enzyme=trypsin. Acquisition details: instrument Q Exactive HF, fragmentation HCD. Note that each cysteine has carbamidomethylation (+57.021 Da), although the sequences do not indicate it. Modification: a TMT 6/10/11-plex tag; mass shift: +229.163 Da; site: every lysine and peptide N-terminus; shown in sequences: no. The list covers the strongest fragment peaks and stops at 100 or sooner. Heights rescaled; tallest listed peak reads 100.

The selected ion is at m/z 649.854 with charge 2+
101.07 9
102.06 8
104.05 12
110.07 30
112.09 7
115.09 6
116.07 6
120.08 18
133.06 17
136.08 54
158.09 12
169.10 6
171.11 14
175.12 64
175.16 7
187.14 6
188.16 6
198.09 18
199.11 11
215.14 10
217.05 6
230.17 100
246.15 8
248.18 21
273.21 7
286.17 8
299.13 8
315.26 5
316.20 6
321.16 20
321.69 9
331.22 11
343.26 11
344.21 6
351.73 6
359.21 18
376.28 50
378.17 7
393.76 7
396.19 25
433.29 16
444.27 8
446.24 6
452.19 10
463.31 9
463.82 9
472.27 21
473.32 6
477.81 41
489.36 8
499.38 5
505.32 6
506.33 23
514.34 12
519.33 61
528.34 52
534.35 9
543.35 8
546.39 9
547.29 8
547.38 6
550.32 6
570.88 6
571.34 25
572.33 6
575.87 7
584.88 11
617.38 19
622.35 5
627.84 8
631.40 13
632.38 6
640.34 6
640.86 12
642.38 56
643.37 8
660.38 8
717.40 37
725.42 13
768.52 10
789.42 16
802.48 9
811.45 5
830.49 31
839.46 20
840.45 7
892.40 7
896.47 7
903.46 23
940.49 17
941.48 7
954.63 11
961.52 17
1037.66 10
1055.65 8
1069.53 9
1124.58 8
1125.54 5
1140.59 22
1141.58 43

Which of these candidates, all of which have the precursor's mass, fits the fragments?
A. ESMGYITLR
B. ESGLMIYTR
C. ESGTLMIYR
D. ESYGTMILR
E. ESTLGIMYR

Final answer: E, ESTLGIMYR. Counting the matched b and y ions gives 5 for A, 5 for B, 7 for C, 5 for D and 10 for E.

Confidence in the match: near certain, 99%
Interpreted peaks: 175.12 y1+; 940.49 y8+; 359.21 b1+; 446.24 b2+; 547.29 b3+; 660.38 b4+; 717.40 b5+; 830.49 b6+; 961.52 b7+; 1124.58 b8+; 158.09 y1-NH3+; 321.16 y2-NH3+; 452.19 y3-NH3+; 331.22 a1+; 802.48 a6+; 640.86 parent-H2O++; 102.06 imm(E); 104.05 imm(M); 112.09 imm(R-NH3); 136.08 imm(Y); 230.17 intact tag